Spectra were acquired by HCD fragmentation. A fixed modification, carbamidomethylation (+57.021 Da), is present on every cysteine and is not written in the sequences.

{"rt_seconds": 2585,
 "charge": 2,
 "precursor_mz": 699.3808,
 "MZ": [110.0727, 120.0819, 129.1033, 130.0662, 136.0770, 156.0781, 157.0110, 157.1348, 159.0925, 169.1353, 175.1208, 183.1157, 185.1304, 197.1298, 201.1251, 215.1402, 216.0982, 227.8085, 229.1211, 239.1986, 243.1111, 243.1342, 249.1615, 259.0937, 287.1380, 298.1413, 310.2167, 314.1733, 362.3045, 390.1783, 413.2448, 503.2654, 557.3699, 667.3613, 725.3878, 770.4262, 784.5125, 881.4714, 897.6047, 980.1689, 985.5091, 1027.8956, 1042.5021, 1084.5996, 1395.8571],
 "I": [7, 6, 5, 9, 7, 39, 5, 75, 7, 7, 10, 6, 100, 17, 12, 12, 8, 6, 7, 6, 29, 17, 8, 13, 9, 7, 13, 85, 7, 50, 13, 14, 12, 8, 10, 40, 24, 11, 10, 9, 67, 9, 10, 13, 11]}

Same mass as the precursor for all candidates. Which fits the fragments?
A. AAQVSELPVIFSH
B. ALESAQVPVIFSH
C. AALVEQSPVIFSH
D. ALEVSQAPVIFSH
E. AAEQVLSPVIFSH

Candidate D: ALEVSQAPVIFSH. The counts of b and y ions that match are 4 for A, 7 for B, 4 for C, 10 for D and 4 for E.

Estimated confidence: near certain
Ions assigned: [(110.0727, "Imm-H"), (120.0819, "Imm-F"), (156.0781, "y1+"), (157.1348, "a2+"), (169.1353, "internal PV-CO"), (185.1304, "b2+"), (197.1298, "internal PV"), (201.1251, "internal EV-CO"), (215.1402, "internal LE-CO"), (216.0982, "internal SQ"), (229.1211, "internal EV"), (243.1111, "y2+"), (243.1342, "internal LE"), (287.1380, "internal SQA"), (310.2167, "internal PVI"), (314.1733, "b3+"), (390.1783, "y3+"), (413.2448, "b4+"), (503.2654, "y4+"), (770.4262, "y7+"), (985.5091, "y9+"), (1084.5996, "y10+")]